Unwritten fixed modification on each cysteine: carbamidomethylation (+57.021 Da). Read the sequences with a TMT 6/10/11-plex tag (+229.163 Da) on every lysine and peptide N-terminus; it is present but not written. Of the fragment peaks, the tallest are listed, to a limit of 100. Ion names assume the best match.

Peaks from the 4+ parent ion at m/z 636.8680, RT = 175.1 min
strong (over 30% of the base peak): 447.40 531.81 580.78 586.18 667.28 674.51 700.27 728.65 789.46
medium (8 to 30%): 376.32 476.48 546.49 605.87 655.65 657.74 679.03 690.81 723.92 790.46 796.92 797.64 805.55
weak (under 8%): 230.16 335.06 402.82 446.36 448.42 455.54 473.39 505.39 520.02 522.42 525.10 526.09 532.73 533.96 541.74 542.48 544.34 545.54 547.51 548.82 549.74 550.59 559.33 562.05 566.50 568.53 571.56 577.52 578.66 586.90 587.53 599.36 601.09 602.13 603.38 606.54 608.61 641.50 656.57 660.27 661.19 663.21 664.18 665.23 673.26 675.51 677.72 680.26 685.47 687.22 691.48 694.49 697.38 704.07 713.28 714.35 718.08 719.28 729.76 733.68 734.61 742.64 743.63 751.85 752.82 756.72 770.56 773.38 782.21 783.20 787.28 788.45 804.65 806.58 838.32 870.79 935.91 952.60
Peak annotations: y1 (376.32) | y2 (447.40) | y3 (546.49) | y4 (674.51) | y5 (805.55) | y6 (952.60) | y11^3 (586.18) | b3 (559.33) | b5 (789.46) | b8^2 (679.03) | b9^2 (728.65) | b10^2 (796.92) | b10^3 (531.81) | b11^3 (580.78) | b13^3 (667.28) | b14^3 (700.27) | b15^3 (723.92) | y2 isotope (448.42) | y3 isotope (547.51) | y4 isotope (675.51) | b5 isotope (790.46) | y5 isotope (806.58)
Peptide matches:
- SLEDDPKLVHFMQVAK	near certain, 99%
Monoisotopic mass: 2543.4390 Da
Precursor mass error: +1.5 ppm
Bonds covered: 10 of 15
Source protein: Nebulin (Neb, A0A571BF58)
Species: Mus musculus
Measured neutral mass: 2543.443 Da
Residues whose order the peaks leave open: S1-E3, P6-L8

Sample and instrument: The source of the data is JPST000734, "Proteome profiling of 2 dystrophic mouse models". Origin (species): Mus musculus. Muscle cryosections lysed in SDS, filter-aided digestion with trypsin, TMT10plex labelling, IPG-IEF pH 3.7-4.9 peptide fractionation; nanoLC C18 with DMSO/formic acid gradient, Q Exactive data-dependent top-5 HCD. Sample conditions: strain: C57BL/6 background; material: tibialis anterior muscle; health: mixed: healthy and Duchenne muscular dystrophy models; time: 16 weeks of age; multiplexed genotypes: wild type, mdx, mdx52 (3 mice each). Digestion of the proteins employed trypsin. The spectra come from Q Exactive, and fragmentation was by CID. Fragments were measured at unit resolution, so match them within 0.5 m/z.